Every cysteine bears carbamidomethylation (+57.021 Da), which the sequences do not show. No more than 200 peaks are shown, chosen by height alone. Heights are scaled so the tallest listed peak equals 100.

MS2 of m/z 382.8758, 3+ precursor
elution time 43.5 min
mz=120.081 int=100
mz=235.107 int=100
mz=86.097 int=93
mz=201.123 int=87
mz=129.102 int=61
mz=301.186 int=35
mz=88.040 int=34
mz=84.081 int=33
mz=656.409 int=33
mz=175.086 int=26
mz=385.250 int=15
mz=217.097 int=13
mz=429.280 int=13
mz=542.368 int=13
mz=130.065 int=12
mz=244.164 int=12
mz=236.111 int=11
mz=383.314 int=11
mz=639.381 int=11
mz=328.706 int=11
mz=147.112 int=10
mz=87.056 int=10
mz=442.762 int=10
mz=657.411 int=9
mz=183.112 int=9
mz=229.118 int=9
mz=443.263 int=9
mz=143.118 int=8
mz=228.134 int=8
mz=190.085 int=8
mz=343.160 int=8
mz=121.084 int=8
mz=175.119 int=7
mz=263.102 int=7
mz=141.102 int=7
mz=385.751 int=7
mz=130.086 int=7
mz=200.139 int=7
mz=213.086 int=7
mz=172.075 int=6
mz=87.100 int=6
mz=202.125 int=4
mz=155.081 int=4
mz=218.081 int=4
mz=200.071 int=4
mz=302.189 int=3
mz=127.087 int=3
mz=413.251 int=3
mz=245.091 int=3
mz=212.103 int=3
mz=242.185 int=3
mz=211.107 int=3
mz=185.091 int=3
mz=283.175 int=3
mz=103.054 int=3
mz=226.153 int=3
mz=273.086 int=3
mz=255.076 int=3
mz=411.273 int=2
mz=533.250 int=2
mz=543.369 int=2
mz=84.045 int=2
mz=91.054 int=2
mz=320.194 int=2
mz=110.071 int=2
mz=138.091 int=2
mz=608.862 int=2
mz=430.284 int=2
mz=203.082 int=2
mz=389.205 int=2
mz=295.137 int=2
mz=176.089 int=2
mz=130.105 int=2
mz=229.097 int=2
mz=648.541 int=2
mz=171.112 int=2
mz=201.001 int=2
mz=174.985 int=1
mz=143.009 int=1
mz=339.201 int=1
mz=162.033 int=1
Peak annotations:
y(1)+	147.11
y(2)+	244.16
y(3)+	301.19
y(4)+	429.28
y(5)+	542.37
y(6)+	656.41
y(6)++	328.71
y(7)++	385.25
y(8)++	442.76
b(2)+	263.10
y(1)-H2O+	129.10
y(1)-NH3+	130.09
y(2)-H2O+	226.15
y(3)-H2O+	283.18
y(4)-H2O+	411.27
y(6)-NH3+	639.38
y(6)-NH3++	320.19
b(2)-H2O+	245.09
a(1)+	88.04
a(2)+	235.11
internal GP-CO	127.09
internal GP	155.08
internal LN-CO	200.14
internal DL-CO	201.12
internal LN	228.13
internal DL	229.12
internal LK	242.19
internal DLN	343.16
internal NLKG	413.25
imm K-NH3	84.08
imm L/I	86.10
imm N	87.06
imm F	120.08
imm L/I isotope	87.10
imm F isotope	121.08
y(1)-H2O+ isotope	130.11
internal DL-CO isotope	202.13
a(2)+ isotope	236.11
y(3)+ isotope	302.19
y(7)++ isotope	385.75
y(4)+ isotope	430.28
y(8)++ isotope	443.26
y(5)+ isotope	543.37
y(6)+ isotope	657.41
Rank 1: DFDLNLKGPK (prob. 99%)
Molecular formula: C52H83N13O16
Precursor error: -2.2 ppm
Protein match: Neuroblast differentiation-associated protein AHNAK (AHNAK, Q09666)
Protein positions: 3675-3684
Species: Homo sapiens
Neutral mass: 1145.606 Da
Order not shown by the fragments: D1-F2

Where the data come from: The material is from Homo sapiens. Frag. method: HCD.